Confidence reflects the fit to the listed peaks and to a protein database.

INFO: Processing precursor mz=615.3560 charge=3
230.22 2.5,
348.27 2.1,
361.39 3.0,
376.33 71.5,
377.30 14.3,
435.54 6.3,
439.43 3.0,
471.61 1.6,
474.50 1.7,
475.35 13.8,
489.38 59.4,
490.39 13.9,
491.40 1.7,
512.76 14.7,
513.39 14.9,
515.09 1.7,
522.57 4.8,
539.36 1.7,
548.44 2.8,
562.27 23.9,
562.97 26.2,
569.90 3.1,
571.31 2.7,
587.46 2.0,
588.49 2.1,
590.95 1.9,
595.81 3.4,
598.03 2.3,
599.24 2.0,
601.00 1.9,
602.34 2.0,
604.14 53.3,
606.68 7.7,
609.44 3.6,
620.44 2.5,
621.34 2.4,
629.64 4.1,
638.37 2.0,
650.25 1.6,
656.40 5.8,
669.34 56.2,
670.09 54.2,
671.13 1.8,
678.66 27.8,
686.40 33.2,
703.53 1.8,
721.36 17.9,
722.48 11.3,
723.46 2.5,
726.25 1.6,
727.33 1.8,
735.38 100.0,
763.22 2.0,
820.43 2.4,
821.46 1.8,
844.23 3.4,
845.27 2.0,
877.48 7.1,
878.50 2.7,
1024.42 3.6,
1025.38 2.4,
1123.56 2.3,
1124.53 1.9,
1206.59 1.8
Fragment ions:
361.39  y4(2+)
376.33  y1
377.30  y1 M+1
439.43  b6(2+)
475.35  y6-H2O(2+)
489.38  y2
490.39  y2 M+1
512.76  b7(2+)
562.27  b8(2+)
598.03  y8(2+)
602.34  y3-H2O
604.14  b9-H2O(2+)
609.44  precursor-H2O(3+)
620.44  y3
669.34  b10-H2O(2+)
678.66  b10(2+)
721.36  y4
735.38  b11(2+)
820.43  y5
877.48  b6
878.50  b6 M+1
1024.42  b7
1025.38  b7 M+1
1123.56  b8
1124.53  b8 M+1
Suggested sequence: (tmt)-SFDALNFVTMLK(tmt) [fairly confident, 90%]
Molecular formula: C80[13C]8H140N16[15N]2O22S | Error: +7.7 ppm | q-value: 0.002 | Species: Homo sapiens | Neutral mass: 1843.046 Da

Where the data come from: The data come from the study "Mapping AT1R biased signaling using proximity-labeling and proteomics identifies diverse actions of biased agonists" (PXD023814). Species of origin: Homo sapiens. Sample conditions: material: cells (streptavidin-enriched proximity-labeled proteins); genotype: doxycycline-inducible AT1R-APEX overexpression; extract: biotin-streptavidin enrichment; method: TMT multiplexed labeling, Orbitrap. Proteins were digested with trypsin. Fragmented using CID. Expect fragment mass errors of up to 0.5 m/z.